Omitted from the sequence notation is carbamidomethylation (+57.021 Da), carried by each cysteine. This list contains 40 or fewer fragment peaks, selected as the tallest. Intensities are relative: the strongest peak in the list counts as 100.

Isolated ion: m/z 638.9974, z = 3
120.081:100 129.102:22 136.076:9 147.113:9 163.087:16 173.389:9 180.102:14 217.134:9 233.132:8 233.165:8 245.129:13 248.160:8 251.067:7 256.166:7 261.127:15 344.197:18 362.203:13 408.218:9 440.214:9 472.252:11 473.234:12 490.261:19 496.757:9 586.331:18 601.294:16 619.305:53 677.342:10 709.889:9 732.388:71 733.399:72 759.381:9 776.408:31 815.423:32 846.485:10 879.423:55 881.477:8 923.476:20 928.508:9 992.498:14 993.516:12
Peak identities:
imm(F): 120.081
y1-H2O: 129.102
y1: 147.113
a1: 163.087
int(PF-CO): 217.134
int(LM[Oxidation]-CO): 233.132
int(PF): 245.129
y2: 248.160
int(LM[Oxidation]): 261.127
y3-H2O: 344.197
y3: 362.203
y7-CH4SO^2: 408.218
y7^2: 440.214
y4-H2O: 472.252
y4-NH3: 473.234
y4: 490.261
y8^2: 496.757
y5-H2O: 601.294
y5: 619.305
b5: 677.342
y6: 732.388
b6-NH3: 759.381
b6: 776.408
y7-CH4SO: 815.423
y7: 879.423
b7: 923.476
y8-CH4SO: 928.508
y8: 992.498
Interpretation: [Carbamyl]-FNKPFVFLM[Oxidation]IEQNTK (0.70)
Precursor neutral mass: 1913.970 Da

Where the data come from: Digest: trypsin. Mass spectrometer: Orbitrap Fusion. Fragmentation method: HCD.